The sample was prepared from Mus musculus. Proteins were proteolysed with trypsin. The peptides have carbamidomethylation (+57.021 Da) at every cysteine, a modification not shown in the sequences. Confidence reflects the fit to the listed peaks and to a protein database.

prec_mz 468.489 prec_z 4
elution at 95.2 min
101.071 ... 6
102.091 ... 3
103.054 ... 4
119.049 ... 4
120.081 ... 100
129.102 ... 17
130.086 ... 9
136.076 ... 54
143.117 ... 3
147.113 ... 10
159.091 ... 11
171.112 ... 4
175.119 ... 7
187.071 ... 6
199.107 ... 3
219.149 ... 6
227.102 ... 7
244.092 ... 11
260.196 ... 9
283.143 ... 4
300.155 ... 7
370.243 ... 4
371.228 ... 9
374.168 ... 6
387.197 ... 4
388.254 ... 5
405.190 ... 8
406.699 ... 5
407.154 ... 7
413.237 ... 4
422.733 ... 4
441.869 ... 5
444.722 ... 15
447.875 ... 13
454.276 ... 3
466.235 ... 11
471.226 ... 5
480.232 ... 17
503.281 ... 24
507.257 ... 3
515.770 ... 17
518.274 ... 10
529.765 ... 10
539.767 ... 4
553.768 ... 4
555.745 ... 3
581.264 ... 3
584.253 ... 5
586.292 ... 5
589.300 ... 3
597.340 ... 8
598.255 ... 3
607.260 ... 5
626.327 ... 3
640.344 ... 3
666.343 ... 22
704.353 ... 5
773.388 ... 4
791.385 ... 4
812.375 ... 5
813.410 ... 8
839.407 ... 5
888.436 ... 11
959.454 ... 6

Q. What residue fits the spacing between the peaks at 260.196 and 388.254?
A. Subtraction gives 128.058, which matches the residue mass of glutamine (Q) (128.059).

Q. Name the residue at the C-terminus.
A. Lysine, written K.

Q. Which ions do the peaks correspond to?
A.
- Q immonium, 101.071
- F immonium, 120.081
- y1-H2O, 129.102
- y1-NH3, 130.086
- Y immonium, 136.076
- y1, 147.113
- b2, 187.071
- int PE-CO, 199.107
- int PE, 227.102
- int DQ, 244.092
- y2, 260.196
- y3-H2O, 370.243
- y3-NH3, 371.228
- int PEF, 374.168
- y3, 388.254
- b7++, 406.699
- int YDQ, 407.154
- b8-H2O++, 471.226
- b8++, 480.232
- y4, 503.281
- b9++, 529.765
- b5, 586.292
- y5, 666.343
- y6, 813.410
- b8, 959.454

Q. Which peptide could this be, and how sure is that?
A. ADKRDPEFVFYDQLK
Posterior probability: 0.99